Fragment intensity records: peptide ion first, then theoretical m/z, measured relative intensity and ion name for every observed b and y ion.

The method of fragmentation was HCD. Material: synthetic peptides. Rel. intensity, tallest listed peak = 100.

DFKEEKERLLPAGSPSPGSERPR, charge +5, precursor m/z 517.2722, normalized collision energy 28
175.119, 2 y1
214.640, 1 y3++
263.103, 1 b2
266.812, 3 y7+++
272.172, 1 y2
328.174, 37 y9+++
351.188, 2 y6++
354.845, 1 b8+++
357.184, 3 y10+++
391.198, 5 b3
399.714, 46 y7++
428.273, 1 y3
430.235, 3 b10+++
432.221, 3 y13+++
443.230, 24 y8++
462.586, 13 b11+++
486.265, 7 b12+++
491.757, 100 y9++
505.272, 5 b13+++
520.240, 2 b4
534.282, 5 b14+++
535.273, 8 y10++
563.784, 25 y11++
588.306, 2 b9++
599.302, 7 y12++
602.659, 1 y17+++
644.347, 1 y5
644.848, 20 b10++
645.357, 13 y18+++
647.829, 3 y13++
649.283, 1 b5
688.371, 1 y19+++
693.375, 1 b11++
701.369, 2 y6
728.893, 6 b12++
757.404, 27 b13++
798.422, 2 y7
800.920, 13 b14++
1288.690, 1 b10

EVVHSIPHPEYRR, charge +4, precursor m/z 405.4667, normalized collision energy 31
175.119, 16 y1
229.118, 3 b2
240.798, 4 y5+++
247.645, 27 y3++
286.484, 1 y6+++
312.167, 1 y4++
318.835, 7 y7+++
360.693, 100 y5++
429.222, 19 y6++
431.227, 27 y10+++
464.249, 2 y11+++
477.749, 47 y7++
494.283, 4 y3
552.278, 4 b5
577.807, 28 y9++
623.326, 3 y4
646.336, 4 y10++
720.379, 18 y5

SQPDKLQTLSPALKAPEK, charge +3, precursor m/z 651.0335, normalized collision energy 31
147.113, 10 y1
216.098, 60 b2
276.155, 2 y2
373.208, 21 y3
378.734, 2 y7++
427.261, 32 y8++
444.245, 14 y4
470.777, 11 y9++
572.340, 10 y5
669.357, 2 b6
685.424, 8 y6
698.414, 3 y13++
756.461, 6 y7
762.461, 6 y14++
819.975, 3 y15++
853.514, 42 y8
868.501, 100 y16++
898.463, 7 b8
940.546, 26 y9
1053.630, 7 y10
1098.579, 5 b10
1154.678, 8 y11
1282.737, 5 y12
1395.821, 4 y13

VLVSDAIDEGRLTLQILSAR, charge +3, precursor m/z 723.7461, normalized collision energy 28
175.119, 3 y1
213.160, 66 b2
312.228, 9 b3
333.188, 1 y3
399.260, 2 b4
446.272, 2 y4
514.287, 3 b5
559.356, 3 y5
585.324, 1 b6
614.380, 6 y11++
678.902, 8 y12++
685.370, 1 b13++
687.415, 3 y6
736.415, 18 y13++
792.957, 14 y14++
828.476, 15 y15++
862.483, 3 b16++
885.989, 17 y16++
901.547, 1 y8
919.025, 3 b17++
929.505, 91 y17++
979.039, 100 y18++
1035.581, 9 y19++

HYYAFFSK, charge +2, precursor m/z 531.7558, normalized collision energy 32
147.113, 39 y1
234.145, 71 y2
301.130, 100 b2
381.213, 40 y3
415.187, 1 b6++
458.703, 1 b7++
464.193, 18 b3
528.282, 22 y4
535.230, 38 b4
599.319, 23 y5
682.298, 57 b5
762.382, 75 y6
829.367, 22 b6
916.399, 6 b7
925.445, 61 y7

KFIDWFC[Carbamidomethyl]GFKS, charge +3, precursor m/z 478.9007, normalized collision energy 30
106.050, 7 y1
191.110, 1 y3++
219.621, 2 y4++
234.145, 28 y2
252.644, 1 b4++
276.171, 16 b2
299.636, 24 y5++
345.684, 4 b5++
373.171, 9 y6++
381.213, 7 y3
389.255, 14 b3
419.218, 2 b6++
438.235, 51 y4
466.210, 1 y7++
499.234, 1 b7++
504.282, 27 b4
598.265, 100 y5
690.361, 60 b5
745.334, 17 y6
837.429, 21 b6
931.413, 1 y7
1046.440, 1 y8
1054.481, 2 b8
1201.550, 1 b9

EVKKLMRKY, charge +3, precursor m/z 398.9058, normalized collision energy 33
182.081, 31 y1
355.705, 24 y5++
419.752, 35 y6++
443.271, 21 b7++
466.277, 28 y3
483.799, 36 y7++
507.318, 100 b8++
533.334, 16 y8++
597.318, 67 y4
710.402, 84 y5
838.497, 29 y6

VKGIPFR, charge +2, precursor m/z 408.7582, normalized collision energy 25
175.119, 2 y1
228.171, 9 b2
285.192, 1 b3
322.187, 1 y2
359.224, 36 y6++
398.276, 2 b4
419.240, 24 y3
532.324, 3 y4
589.346, 100 y5
642.397, 1 b6
717.441, 5 y6

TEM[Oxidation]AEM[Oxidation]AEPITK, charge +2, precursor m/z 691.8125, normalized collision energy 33
147.113, 17 y1
231.098, 31 b2
248.160, 46 y2
361.245, 2 y3
378.133, 20 b3
403.210, 2 y7++
449.170, 8 b4
458.297, 100 y4
467.731, 3 y8++
503.250, 3 y9++
576.767, 19 y10++
578.213, 7 b5
587.340, 10 y5
658.377, 21 y6
796.285, 4 b7
805.412, 25 y7
925.328, 4 b8
934.455, 24 y8
1005.492, 31 y9
1152.527, 11 y10